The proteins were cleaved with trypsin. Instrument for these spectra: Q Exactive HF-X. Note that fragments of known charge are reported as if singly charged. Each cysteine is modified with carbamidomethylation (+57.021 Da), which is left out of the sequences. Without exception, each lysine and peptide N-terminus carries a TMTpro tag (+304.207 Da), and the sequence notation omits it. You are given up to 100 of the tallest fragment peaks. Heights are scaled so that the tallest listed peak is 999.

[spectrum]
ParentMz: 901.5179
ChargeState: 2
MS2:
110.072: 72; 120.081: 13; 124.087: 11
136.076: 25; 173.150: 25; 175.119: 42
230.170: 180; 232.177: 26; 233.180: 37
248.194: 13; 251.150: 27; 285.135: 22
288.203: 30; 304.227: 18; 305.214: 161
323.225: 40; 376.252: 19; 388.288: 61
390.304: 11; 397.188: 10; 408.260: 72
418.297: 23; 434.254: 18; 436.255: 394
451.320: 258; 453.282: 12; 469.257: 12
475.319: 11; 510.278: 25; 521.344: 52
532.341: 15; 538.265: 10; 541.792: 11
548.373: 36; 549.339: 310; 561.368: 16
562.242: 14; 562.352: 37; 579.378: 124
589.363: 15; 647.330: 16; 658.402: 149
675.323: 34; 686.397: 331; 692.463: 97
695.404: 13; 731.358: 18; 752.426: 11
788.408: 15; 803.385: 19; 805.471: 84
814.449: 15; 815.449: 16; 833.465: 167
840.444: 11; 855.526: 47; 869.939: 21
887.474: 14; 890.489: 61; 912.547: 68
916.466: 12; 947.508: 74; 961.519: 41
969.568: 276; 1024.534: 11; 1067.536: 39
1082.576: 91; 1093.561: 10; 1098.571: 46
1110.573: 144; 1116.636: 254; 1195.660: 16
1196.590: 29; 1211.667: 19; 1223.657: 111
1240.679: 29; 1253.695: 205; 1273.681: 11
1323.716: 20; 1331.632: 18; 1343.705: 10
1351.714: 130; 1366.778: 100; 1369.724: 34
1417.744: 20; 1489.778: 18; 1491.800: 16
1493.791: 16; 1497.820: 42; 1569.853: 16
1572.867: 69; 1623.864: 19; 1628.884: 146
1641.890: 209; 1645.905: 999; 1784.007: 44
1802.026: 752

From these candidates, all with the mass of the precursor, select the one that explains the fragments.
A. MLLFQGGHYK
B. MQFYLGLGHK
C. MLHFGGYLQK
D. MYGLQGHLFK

Result: C, MLHFGGYLQK.

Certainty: confident
Fragment ions: 451.32 (y1); 579.38 (y2); 692.46 (y3); 855.53 (y4); 912.55 (y5); 969.57 (y6); 1116.64 (y7); 1253.70 (y8); 1366.78 (y9); 436.26 (b1); 549.34 (b2); 686.40 (b3); 833.47 (b4); 890.49 (b5); 947.51 (b6); 1110.57 (b7); 1223.66 (b8); 1351.71 (b9); 561.37 (y2-H2O); 562.35 (y2-NH3); 815.45 (b4-H2O); 408.26 (a1); 521.34 (a2); 658.40 (a3); 805.47 (a4); 1082.58 (a7); 1195.66 (a8); 1323.72 (a9); 1802.03 (p); 251.15 (LH internal); 285.14 (HF internal); 110.07 (Imm-H); 120.08 (Imm-F); 136.08 (Imm-Y); 305.21 (whole tag)